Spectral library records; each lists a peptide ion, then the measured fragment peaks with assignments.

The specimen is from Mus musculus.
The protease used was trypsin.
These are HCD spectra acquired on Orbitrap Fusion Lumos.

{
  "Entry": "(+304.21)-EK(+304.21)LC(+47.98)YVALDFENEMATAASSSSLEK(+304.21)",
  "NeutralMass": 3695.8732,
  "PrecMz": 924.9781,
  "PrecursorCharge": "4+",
  "mz": [606.369, 511.846, 178.262, 490.326, 580.363, 647.356, 565.823, 451.320, 732.405, 524.838, 696.888, 433.785, 693.445, 633.357, 867.513, 1041.574, 780.478, 846.461, 434.256, 954.544, 605.867, 1112.613, 511.345, 819.352, 682.888, 979.641, 489.824, 244.093, 562.353, 158.964, 120.081, 1293.703, 737.709, 635.231, 230.171, 226.083, 1392.771, 1048.666, 696.388, 789.448, 779.478, 1084.692, 565.322, 1087.792, 476.325, 866.563, 767.280, 300.154, 734.901, 173.092, 194.459, 160.520, 209.060, 208.067, 104.053, 200.830, 104.689, 171.948, 103.491, 115.493, 107.691, 102.787, 103.553],
  "i": [100, 73, 63, 46, 41, 38, 36, 35, 30, 30, 28, 21, 20, 18, 18, 17, 17, 15, 13, 12, 11, 11, 11, 11, 11, 10, 9, 9, 9, 8, 8, 8, 7, 7, 7, 7, 6, 6, 6, 6, 6, 6, 6, 5, 5, 5, 5, 4, 4, 4, 4, 4, 4, 4, 3, 3, 3, 3, 3, 3, 2, 2, 2],
  "ion": ["", "", "", "b3^2", "y2", "b5^2", "b4^2", "y1", "b7^2", "", "b6^2", "b2^2", "y3", "", "y5", "y7", "y4", "b9^2", "b1", "y6", "", "y8", "", "", "", "b3", "", "internal EN", "y2-H2O", "", "imm. F", "b5", "", "", "", "internal EN-H2O", "b6", "", "", "", "", "", "", "", "", "b2", "", "internal ALD", "", "internal AT", "", "", "", "", "imm. M", "", "", "", "", "", "", "", ""]
}
Assignment confidence: probable

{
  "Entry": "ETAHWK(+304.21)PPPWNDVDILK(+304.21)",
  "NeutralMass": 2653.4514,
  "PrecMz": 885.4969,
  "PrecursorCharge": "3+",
  "mz": [388.288, 451.320, 305.214, 1057.576, 564.404, 750.923, 439.193, 792.516, 178.261, 461.305, 110.071, 799.952, 677.488, 529.292, 625.272, 921.412, 799.450, 597.276, 411.198, 421.183, 707.315, 230.170, 520.286, 393.188, 1039.562, 891.585, 610.261, 577.817, 1029.579, 824.360, 1598.890, 1006.609, 1403.796, 1597.894, 619.388, 1120.656, 1501.844, 513.210, 558.358, 642.300, 1500.834, 530.364, 607.264, 450.250, 579.269, 702.401, 495.236, 928.523, 624.292, 1011.569, 989.994, 284.140, 727.306, 592.288, 381.193, 738.441, 159.092, 478.245, 369.721, 181.108, 757.452, 195.112, 209.103, 626.341],
  "i": [100, 93, 70, 68, 61, 53, 52, 47, 44, 40, 39, 38, 37, 36, 33, 31, 28, 28, 27, 27, 27, 25, 24, 23, 23, 22, 20, 20, 19, 17, 15, 14, 14, 14, 14, 14, 12, 12, 11, 11, 11, 11, 10, 9, 9, 9, 9, 8, 8, 8, 8, 8, 8, 8, 8, 8, 7, 7, 7, 7, 6, 6, 6, 6],
  "ion": ["", "y1", "whole tag", "b6", "y2", "y10^2", "b4", "y4", "", "", "imm. H", "y11^2 iso1", "y3", "b6^2", "b5", "", "y11^2", "a5", "a4", "b4-H2O", "internal PPPWND", "", "b6-H2O^2", "", "b6-H2O", "y5", "internal PPWND", "b7^2", "a6", "", "y11 iso1", "y6", "y9", "y11", "internal WK(+304.21)", "y7", "y10 iso1", "internal PWND", "", "", "y10", "internal K(+304.21)P", "b5-H2O", "", "", "y9^2", "internal PPWN", "", "", "", "", "internal PW", "internal PWNDVD", "internal PPPWN", "internal PPW", "", "imm. W", "internal PPPW", "", "internal AH-CO", "", "internal PP", "internal AH", "b8^2"]
}
Assignment confidence: confident

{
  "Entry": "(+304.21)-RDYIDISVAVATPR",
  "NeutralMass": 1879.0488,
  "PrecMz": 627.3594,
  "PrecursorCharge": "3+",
  "mz": [484.263, 861.468, 451.321, 860.966, 388.288, 913.549, 614.363, 669.374, 267.171, 154.086, 800.465, 305.215, 255.146, 863.476, 295.166, 584.321, 461.305, 564.405, 695.443, 288.675, 530.363, 182.081, 543.327, 634.356, 183.149, 808.385, 245.077, 782.474, 444.257, 567.347, 713.433, 852.455, 364.187, 765.481, 875.969, 230.171, 272.172, 722.380, 598.390, 1028.578, 719.410, 621.688, 613.016, 633.855, 950.493, 175.119, 178.260, 548.336, 136.076, 229.082, 860.469, 967.522, 575.319, 875.466, 851.954, 559.317, 298.177, 888.485, 625.352, 540.806, 718.909, 274.104, 793.961, 821.434],
  "i": [100, 94, 92, 63, 49, 48, 48, 42, 42, 41, 35, 34, 33, 31, 28, 28, 27, 25, 25, 21, 20, 19, 19, 19, 18, 18, 18, 17, 17, 16, 15, 15, 15, 15, 15, 15, 14, 14, 14, 14, 14, 14, 14, 14, 13, 13, 13, 12, 12, 12, 12, 12, 12, 11, 11, 11, 11, 11, 10, 10, 10, 10, 9, 9],
  "ion": ["b5^2", "", "", "", "", "y9", "y6", "b9^2", "", "", "y8", "whole tag", "y2-NH3", "", "", "b7^2", "", "", "", "b2^2", "", "", "y5", "b8^2 iso1", "", "", "", "", "y4", "", "y7", "", "", "", "", "", "y2", "b3-NH3", "", "y10", "b10^2 iso1", "precursor-NH3^3", "", "b8^2", "b5-NH3", "y1", "", "", "imm. Y", "", "", "b5", "b7-H2O^2", "", "", "b2-NH3", "", "", "", "b6^2", "b10^2", "", "", ""]
}
Assignment confidence: confident

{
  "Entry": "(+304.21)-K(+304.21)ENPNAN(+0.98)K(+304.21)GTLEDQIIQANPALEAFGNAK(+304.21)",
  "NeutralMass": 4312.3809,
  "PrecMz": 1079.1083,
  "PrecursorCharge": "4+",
  "mz": [693.422, 178.264, 818.457, 451.321, 856.483, 840.492, 936.867, 522.359, 998.560, 894.177, 856.151, 911.527, 1227.172, 776.101, 230.171, 980.604, 689.382, 1040.575, 178.254, 636.400, 1322.752, 169.097, 305.216, 1321.750, 1049.241, 850.813, 1153.650, 905.537, 813.117, 893.845, 936.531, 1283.719, 1377.758, 1163.139, 737.517, 282.181, 489.336, 596.354, 411.224, 992.877, 490.806, 960.544, 1497.343, 631.874, 881.969, 866.560, 899.853, 1340.262, 141.102, 1262.719, 847.154, 809.456, 985.468, 1046.571, 1022.565, 1540.314, 737.347, 945.881, 1213.682, 1269.722, 948.540, 1105.627, 877.028, 1325.228],
  "i": [100, 97, 95, 80, 71, 69, 50, 49, 46, 41, 41, 35, 35, 33, 32, 32, 31, 31, 30, 29, 26, 25, 23, 23, 20, 20, 20, 19, 19, 18, 18, 17, 17, 17, 16, 16, 16, 16, 16, 14, 14, 14, 14, 14, 14, 14, 14, 14, 13, 13, 12, 12, 12, 12, 12, 11, 11, 11, 11, 11, 10, 10, 10, 10],
  "ion": ["y4", "", "b14^3", "y1", "b15^3 iso1", "y5", "b17^3 iso1", "y2", "", "b16^3 iso1", "b15^3", "y6", "b14^2", "", "", "b3", "b7^2", "y7", "", "y3", "y10 iso1", "internal PA", "whole tag", "y10", "", "", "y8", "b8^2", "", "b16^3", "b17^3", "b15^2", "b7", "b13^2", "b1", "internal PAL", "", "b5^2", "internal PALE", "", "b3^2", "", "", "b6^2", "", "b2", "", "b16^2", "internal PA-CO", "", "", "", "", "", "y7-H2O", "", "", "", "", "", "", "b12^2", "", ""]
}
Assignment confidence: confident

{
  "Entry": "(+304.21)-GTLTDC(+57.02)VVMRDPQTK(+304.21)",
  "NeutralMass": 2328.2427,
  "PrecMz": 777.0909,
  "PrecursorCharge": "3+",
  "mz": [1086.566, 178.262, 230.170, 1085.561, 769.412, 792.443, 451.320, 1056.546, 210.026, 305.214, 552.369, 1050.544, 1085.059, 1396.632, 1395.633, 158.964, 712.362, 1380.687, 1077.554, 952.473, 997.530, 418.299, 576.369, 1552.775, 463.282, 1150.604, 748.489, 959.491, 825.447, 805.441, 831.430, 1013.030, 388.288, 761.345, 620.351, 861.467, 1076.557, 323.225, 310.041, 740.902, 826.925, 677.414, 232.177, 660.425, 548.370, 362.237, 348.259, 1064.560, 648.405, 1394.629, 213.087, 591.308, 1753.890, 178.053, 1379.659, 572.354, 1393.640, 728.386, 175.118, 741.391, 1378.643, 949.480, 875.455, 1537.794],
  "i": [100, 40, 34, 33, 32, 31, 30, 24, 22, 19, 18, 16, 15, 14, 14, 14, 13, 12, 12, 11, 11, 11, 10, 10, 10, 9, 9, 9, 8, 8, 8, 8, 7, 7, 7, 7, 7, 7, 7, 6, 6, 6, 6, 6, 6, 6, 6, 6, 5, 5, 5, 5, 5, 5, 5, 5, 5, 5, 5, 5, 5, 5, 4, 4],
  "ion": ["", "", "", "", "y10^2", "b5", "y1", "", "", "whole tag", "y2", "", "", "", "", "", "", "", "", "b6", "", "", "b3", "b11", "b2", "b8", "", "", "", "", "", "", "", "", "", "", "", "", "", "", "y11^2", "b4", "", "", "a3", "b1", "", "", "", "", "", "", "y12", "", "", "", "", "", "", "", "", "", "", ""]
}
Assignment confidence: confident